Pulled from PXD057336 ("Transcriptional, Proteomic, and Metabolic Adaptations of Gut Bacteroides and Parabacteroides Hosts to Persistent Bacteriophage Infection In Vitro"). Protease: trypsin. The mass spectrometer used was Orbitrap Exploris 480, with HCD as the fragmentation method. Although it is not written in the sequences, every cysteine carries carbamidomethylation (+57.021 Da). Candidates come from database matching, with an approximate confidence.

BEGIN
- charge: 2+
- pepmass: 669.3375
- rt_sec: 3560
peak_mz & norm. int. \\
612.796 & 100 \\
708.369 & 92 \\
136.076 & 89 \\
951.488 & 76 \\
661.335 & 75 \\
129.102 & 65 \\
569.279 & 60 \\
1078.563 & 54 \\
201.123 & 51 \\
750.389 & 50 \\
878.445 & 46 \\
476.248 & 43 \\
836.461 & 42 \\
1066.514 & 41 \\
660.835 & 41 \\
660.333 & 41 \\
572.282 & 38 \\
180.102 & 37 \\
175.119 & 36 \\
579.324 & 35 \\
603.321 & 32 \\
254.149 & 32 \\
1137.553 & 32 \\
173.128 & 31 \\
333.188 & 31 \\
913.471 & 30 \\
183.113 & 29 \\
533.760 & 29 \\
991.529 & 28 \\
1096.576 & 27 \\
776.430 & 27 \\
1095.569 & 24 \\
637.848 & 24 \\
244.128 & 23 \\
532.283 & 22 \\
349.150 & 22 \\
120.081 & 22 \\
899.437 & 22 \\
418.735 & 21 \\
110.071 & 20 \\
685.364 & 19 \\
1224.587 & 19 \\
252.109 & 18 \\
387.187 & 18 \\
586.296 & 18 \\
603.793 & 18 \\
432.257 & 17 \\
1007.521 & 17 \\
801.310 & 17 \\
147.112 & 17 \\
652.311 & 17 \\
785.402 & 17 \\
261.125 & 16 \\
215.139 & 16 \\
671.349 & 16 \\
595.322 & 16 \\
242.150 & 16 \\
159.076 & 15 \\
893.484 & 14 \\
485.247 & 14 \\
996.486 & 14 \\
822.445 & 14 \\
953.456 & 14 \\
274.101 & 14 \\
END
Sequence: IASIM(ox)AGEGM(ox)LGR (25%) / ISAIM(ox)AGEGM(ox)LGR (15%) / ISSDFKAVEDAR (10%)
Neutral mass: 1336.660 Da
Fragment annotation for the first candidate:
y1: 175.119
b3-H2O: 254.149
b5: 532.283
y10(2+): 533.760
b6: 603.321
y12-H2O(2+): 603.793
y12(2+): 612.796
b7: 660.333
prec-NH3(2+): 660.835
y7-CH4SO: 671.349
y10: 1066.514
y12: 1224.587